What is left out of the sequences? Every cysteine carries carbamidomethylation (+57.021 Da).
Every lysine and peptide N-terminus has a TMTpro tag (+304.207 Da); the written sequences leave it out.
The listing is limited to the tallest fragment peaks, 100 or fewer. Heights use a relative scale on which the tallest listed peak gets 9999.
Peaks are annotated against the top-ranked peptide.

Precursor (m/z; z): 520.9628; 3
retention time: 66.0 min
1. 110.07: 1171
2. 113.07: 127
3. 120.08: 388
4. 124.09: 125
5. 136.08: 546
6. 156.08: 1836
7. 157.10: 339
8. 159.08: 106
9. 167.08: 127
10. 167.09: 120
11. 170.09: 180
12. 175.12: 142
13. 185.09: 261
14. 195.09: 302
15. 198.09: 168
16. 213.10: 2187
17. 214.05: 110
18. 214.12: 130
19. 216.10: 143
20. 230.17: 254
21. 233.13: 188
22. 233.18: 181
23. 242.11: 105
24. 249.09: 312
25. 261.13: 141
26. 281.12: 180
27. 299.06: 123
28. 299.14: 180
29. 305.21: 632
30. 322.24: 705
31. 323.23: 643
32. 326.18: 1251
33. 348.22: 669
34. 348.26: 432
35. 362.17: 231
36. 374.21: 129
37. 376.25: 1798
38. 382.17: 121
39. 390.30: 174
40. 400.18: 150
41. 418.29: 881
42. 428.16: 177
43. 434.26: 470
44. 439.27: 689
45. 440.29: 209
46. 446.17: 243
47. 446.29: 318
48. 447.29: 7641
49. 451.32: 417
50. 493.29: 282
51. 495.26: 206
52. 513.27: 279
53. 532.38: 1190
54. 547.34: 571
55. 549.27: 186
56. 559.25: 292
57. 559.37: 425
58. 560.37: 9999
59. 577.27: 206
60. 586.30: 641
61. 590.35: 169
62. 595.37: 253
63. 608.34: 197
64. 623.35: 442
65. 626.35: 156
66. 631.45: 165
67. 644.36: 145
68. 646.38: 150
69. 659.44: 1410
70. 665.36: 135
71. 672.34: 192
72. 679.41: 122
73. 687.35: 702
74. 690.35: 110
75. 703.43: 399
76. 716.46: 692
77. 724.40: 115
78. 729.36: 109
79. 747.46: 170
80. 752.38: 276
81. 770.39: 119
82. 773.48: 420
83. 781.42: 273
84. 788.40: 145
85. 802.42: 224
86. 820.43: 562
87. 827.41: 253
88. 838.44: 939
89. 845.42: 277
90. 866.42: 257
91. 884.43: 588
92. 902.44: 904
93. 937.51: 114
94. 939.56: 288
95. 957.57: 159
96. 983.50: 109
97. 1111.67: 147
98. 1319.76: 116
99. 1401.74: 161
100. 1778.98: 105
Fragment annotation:
- y1, 156.08
- y2, 213.10
- y3, 326.18
- y4, 439.27
- y5, 586.30
- y6, 687.35
- y7, 788.40
- y8, 845.42
- y9, 902.44
- b1, 376.25
- b2, 447.29
- b3, 560.37
- b4, 659.44
- b5, 716.46
- b6, 773.48
- y2-H2O, 195.09
- y6-CH4SO, 623.35
- y7-CH4SO, 724.40
- y7-H2O, 770.39
- y8-CH4SO, 781.42
- y8-H2O, 827.41
- y9-CH4SO, 838.44
- y9-H2O, 884.43
- y10-CH4SO, 937.51
- y10-H2O, 983.50
- b8-H2O, 957.57
- a1, 348.26
- a3, 532.38
- a4, 631.45
- internal VG, 157.10
- internal GT, 159.08
- internal GGT-H2O, 198.09
- internal VGG, 214.12
- internal GGT, 216.10
- internal M[Oxidation]I-CO, 233.13
- internal TM[Oxidation], 249.09
- internal M[Oxidation]I, 261.13
- internal TM[Oxidation]I, 362.17
- internal M[Oxidation]II, 374.21
- immonium H, 110.07
- tag ion, 305.21
Sequences that fit: {"AALVGGTTM[Oxidation]IIGH": "almost certain"}
Monoisotopic mass: 1559.8666 Da; Mass error: -0.0 ppm; Bond coverage: 12 of 12; Species: Rattus norvegicus; Observed mass: 1559.867 Da; Order taken from the database: none

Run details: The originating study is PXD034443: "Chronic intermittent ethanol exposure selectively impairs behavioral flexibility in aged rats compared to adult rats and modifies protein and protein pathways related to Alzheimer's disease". Species: Rattus norvegicus. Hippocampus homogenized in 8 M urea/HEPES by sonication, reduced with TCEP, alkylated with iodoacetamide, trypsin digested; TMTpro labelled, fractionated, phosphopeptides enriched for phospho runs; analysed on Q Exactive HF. Recorded for this sample: material: hippocampus; time: aged (70 weeks old at start); tmt mix: ethanol gavage and water gavage rats; fraction: 8. Cleaved with trypsin. MS/MS acquired on Q Exactive HF.